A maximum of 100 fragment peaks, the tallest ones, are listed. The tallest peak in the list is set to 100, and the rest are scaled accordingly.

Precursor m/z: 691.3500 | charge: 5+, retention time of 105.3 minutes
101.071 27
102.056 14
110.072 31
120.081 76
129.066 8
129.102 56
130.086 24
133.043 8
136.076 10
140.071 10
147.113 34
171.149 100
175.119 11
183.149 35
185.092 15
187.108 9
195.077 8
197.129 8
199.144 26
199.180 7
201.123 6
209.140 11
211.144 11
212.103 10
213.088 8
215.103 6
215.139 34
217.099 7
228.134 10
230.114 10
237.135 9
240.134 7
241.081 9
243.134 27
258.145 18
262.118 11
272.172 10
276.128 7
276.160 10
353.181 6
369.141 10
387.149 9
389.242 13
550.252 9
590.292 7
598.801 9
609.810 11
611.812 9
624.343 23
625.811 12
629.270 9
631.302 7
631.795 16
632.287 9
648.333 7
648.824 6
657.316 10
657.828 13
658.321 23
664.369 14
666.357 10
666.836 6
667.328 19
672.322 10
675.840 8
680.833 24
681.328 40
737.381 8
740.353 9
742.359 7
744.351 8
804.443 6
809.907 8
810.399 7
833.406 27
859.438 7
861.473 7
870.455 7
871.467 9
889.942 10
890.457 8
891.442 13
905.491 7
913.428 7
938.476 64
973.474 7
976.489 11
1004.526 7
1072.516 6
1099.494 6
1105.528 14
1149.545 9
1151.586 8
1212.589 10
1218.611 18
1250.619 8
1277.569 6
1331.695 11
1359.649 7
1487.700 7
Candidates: {"VVQTDETARKPDHVPISSEDERNAIFQLEK selected as M+1": "possible", "VVQ[+0.9840]TDETARKPDHVPISSEDERNAIFQLEK": "possible"}
The 1 Da shift has two readings: isotope or deamidation.
Source protein: Ubiquitin-like modifier-activating enzyme 6 (UBA6, A0AVT1)
Protein positions: 801-830
Protein's organism: Homo sapiens
Explained peaks under the best match:
101.071  imm Q
102.056  imm E
110.072  imm H
120.081  imm F
129.102  y1-H2O
130.086  y1-NH3
147.113  y1
171.149  a2
199.144  b2
258.145  y2-H2O
276.160  y2
389.242  y3
624.343  y10^2+
664.369  y5
672.322  b6
737.381  y12-H2O^2+
833.406  y14^2+
889.942  y15^2+
938.476  y16^2+
1105.528  y19-NH3^2+
1331.695  y23-NH3^2+

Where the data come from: Organism: Homo sapiens. The sample: material: peripheral blood mononuclear cells; treatment: inflammatory stimulation; extract: cytoplasmic protein fraction; method: Q Exactive, shotgun LC-MS/MS. Peptides were produced with trypsin as the protease. For these spectra the fragmentation method was HCD.